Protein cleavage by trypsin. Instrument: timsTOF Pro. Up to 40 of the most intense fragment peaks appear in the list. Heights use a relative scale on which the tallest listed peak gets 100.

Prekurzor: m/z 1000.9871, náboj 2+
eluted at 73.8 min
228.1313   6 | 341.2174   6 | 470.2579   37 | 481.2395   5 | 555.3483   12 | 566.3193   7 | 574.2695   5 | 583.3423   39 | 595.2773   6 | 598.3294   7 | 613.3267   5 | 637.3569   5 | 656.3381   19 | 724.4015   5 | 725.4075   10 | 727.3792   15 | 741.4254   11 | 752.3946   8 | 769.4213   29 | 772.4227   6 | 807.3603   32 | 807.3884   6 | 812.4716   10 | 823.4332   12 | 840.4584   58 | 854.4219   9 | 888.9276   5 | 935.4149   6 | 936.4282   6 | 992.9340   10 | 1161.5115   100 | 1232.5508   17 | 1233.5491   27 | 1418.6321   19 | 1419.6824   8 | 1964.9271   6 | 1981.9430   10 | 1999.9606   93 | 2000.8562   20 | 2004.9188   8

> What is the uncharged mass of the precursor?
Multiplying (m/z − 1.00728) by 2 gives a neutral mass of 1999.960 Da.

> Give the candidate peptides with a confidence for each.
LNIEIWAPEQPDNYNGK - confident, 99%

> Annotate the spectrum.
228.1313 → b2+
341.2174 → b3+
470.2579 → b4+
481.2395 → y4+
555.3483 → a5+
566.3193 → b5-NH3+
583.3423 → b5+
595.2773 → y5+
741.4254 → a6+
752.3946 → b6-NH3+
769.4213 → b6+
807.3603 → y7+
823.4332 → b7-NH3+
840.4584 → b7+
935.4149 → y8+
1161.5115 → y10+
1232.5508 → y11+
1418.6321 → y12+

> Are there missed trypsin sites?
No site was missed.

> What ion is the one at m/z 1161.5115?
The annotation at m/z 1161.5115 is y10+, which stands for the last 10 residues (PEQPDNYNGK), charge 1+.